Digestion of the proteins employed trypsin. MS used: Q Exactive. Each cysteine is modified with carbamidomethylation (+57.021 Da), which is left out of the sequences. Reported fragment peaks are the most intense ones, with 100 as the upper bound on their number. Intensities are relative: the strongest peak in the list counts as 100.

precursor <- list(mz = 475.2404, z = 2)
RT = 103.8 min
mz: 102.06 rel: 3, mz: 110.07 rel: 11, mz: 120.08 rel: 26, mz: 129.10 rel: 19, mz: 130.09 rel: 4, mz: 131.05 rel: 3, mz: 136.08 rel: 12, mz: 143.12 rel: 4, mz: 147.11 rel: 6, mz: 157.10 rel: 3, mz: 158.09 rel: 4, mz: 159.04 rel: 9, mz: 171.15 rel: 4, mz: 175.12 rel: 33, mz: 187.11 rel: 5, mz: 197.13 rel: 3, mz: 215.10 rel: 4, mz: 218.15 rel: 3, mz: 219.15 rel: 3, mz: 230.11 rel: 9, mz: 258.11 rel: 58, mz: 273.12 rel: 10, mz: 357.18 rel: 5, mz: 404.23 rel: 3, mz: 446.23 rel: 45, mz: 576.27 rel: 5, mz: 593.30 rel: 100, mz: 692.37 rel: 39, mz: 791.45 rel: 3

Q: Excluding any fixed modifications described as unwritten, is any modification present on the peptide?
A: Yes. Reportable: carbamylation on the N-terminus.

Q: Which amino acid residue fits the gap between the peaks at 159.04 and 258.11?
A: Delta = 99.07; match: valine (V) (residue mass 99.07).

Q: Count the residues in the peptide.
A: It has 8 residues.

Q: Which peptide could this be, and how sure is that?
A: (carb)-DVVFGVDR [0.90]

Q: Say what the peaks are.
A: 593.30 [y5], 258.11 [b2], 446.23 [y4], 692.37 [y6], 175.12 [y1], 120.08 [Imm-F], 129.10 [internal GV-CO], 273.12 [y2-NH3], 230.11 [a2], 159.04 [b1], 357.18 [b3], 187.11 [internal VD-CO], 576.27 [y5-NH3], 158.09 [y1-NH3], 215.10 [internal VD], 157.10 [internal GV], 791.45 [y7], 131.05 [a1]

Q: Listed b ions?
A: b1, b2 and b3.

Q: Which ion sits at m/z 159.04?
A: It is b1 at m/z 159.04: the first residue (D), charge 1+.

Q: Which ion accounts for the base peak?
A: m/z 593.30 = y5; the last 5 residues (FGVDR), charge 1+.